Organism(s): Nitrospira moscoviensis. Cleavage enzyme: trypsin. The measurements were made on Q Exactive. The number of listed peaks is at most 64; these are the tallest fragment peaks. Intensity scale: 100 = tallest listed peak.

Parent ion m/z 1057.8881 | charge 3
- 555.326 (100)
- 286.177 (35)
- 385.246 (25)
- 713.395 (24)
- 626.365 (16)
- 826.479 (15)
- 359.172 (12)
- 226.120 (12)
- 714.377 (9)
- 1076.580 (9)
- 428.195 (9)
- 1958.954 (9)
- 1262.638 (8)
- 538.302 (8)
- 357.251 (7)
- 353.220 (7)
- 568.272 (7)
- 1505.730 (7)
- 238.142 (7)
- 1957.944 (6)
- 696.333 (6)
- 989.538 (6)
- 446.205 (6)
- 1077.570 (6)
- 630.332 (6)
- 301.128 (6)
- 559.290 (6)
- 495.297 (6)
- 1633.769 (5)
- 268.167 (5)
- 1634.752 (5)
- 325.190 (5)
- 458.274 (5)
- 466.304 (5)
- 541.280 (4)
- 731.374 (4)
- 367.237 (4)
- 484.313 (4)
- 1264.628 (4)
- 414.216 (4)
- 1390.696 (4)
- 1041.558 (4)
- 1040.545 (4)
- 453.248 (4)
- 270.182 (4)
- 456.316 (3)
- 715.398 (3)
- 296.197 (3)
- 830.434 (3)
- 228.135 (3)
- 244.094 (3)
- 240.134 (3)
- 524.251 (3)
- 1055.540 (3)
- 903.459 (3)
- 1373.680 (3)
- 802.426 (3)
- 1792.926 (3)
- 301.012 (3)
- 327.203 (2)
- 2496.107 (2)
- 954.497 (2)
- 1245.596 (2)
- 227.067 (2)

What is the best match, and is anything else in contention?
TIAVVPFNSIATPQVQDQGESYLSAPPSVR
Match confidence: confident, 99%

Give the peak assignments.
* 226.120 = internal-PQ
* 228.135 = internal-QV
* 244.094 = internal-QD
* 268.167 = b(3)-H2O
* 270.182 = internal-AVV
* 286.177 = b(3)
* 296.197 = internal-VVP
* 325.190 = internal-PQV
* 357.251 = a(4)
* 359.172 = internal-PFN
* 367.237 = b(4)-H2O
* 385.246 = b(4)
* 446.205 = internal-PFNS
* 453.248 = internal-PQVQ
* 456.316 = a(5)
* 458.274 = y(4)
* 466.304 = b(5)-H2O
* 484.313 = b(5)
* 538.302 = y(5)-NH3
* 555.326 = y(5)
* 559.290 = internal-PFNSI
* 568.272 = internal-PQVQD
* 626.365 = y(6)
* 696.333 = internal-PQVQDQ
* 713.395 = y(7)
* 826.479 = y(8)
* 989.538 = y(9)
* 1076.580 = y(10)
* 1245.596 = y(12)-NH3
* 1262.638 = y(12)
* 1373.680 = y(13)-NH3
* 1390.696 = y(13)
* 1505.730 = y(14)
* 1633.769 = y(15)
* 1957.944 = y(18)
* 1958.954 = y(18) isotope

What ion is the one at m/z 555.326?
At m/z 555.326 the ion is y(5), which denotes the last 5 residues (PPSVR), charge 1+.

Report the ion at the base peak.
The ion y(5) accounts for m/z 555.326: the last 5 residues (PPSVR), charge 1+.

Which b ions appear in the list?
b3, b4 and b5.

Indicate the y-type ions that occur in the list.
y4, y5, y6, y7, y8, y9, y10, y12, y13, y14, y15 and y18.